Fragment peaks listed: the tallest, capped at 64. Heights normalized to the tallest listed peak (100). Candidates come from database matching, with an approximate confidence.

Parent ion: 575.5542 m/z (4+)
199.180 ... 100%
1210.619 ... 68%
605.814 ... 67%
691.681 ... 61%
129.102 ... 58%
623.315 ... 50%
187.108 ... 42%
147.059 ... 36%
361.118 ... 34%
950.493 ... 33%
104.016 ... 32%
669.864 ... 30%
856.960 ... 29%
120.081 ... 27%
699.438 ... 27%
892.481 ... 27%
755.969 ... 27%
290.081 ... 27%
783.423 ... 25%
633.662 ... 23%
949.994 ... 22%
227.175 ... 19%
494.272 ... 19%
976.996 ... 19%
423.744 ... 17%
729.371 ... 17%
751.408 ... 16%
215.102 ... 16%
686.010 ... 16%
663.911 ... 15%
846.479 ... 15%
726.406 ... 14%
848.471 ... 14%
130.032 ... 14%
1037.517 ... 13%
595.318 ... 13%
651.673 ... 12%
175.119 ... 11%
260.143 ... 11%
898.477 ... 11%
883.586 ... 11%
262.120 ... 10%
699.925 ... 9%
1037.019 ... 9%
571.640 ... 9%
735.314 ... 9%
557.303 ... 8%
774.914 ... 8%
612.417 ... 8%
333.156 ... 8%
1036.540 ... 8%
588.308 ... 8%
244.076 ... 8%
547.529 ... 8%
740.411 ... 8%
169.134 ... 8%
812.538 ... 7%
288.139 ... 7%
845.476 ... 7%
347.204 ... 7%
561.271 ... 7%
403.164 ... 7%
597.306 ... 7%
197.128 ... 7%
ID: LLC[Propionamide]DAFNLKPTNFKEFTAR, probability 0.90
PTMs: propionamide on C3 | Elemental formula: C105H163N27O29S | Calculated mass: 2298.1831 Da | Mass error: +2.0 ppm | Share of listed intensity explained: 66% | Cleavages seen: 15 of 18
Peak annotations: 199.180 [a(2)] | 1210.619 [y(10)] | 605.814 [y(10) 2+] | 691.681 [y(17) 3+] | 623.315 [y(5)] | 361.118 [internal-C[Propionamide]DA] | 950.493 [y(16) 2+ 13C] | 669.864 [y(11) 2+] | 856.960 [y(14) 2+] | 120.081 [imm F] | 892.481 [y(15) 2+] | 290.081 [internal-C[Propionamide]D] | 783.423 [y(13) 2+] | 633.662 [y(16) 3+] | 949.994 [y(16) 2+] | 227.175 [b(2)] | 494.272 [y(4)] | 976.996 [b(16) 2+] | 729.371 [y(18) 3+] | 751.408 [y(6)] | 726.406 [y(12) 2+] | 1037.517 [y(17) 2+ 13C] | 595.318 [y(15) 3+] | 651.673 [b(16) 3+] | 175.119 [y(1)] | 260.143 [internal-LC[Propionamide]-CO] | 898.477 [y(7)] | 262.120 [internal-FN] | 1037.019 [y(17) 2+] | 571.640 [y(14) 3+] | 774.914 [y(13)-NH3 2+] | 333.156 [internal-AFN] | 288.139 [internal-LC[Propionamide]] | 347.204 [y(3)] | 403.164 [internal-LC[Propionamide]D] | 597.306 [y(10)-NH3 2+]

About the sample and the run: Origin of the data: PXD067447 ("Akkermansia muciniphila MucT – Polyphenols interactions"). Biological source: Akkermansia muciniphila ATCC BAA-835. The protease used was trypsin. Spectra from Orbitrap Exploris 480, fragmentation method HCD.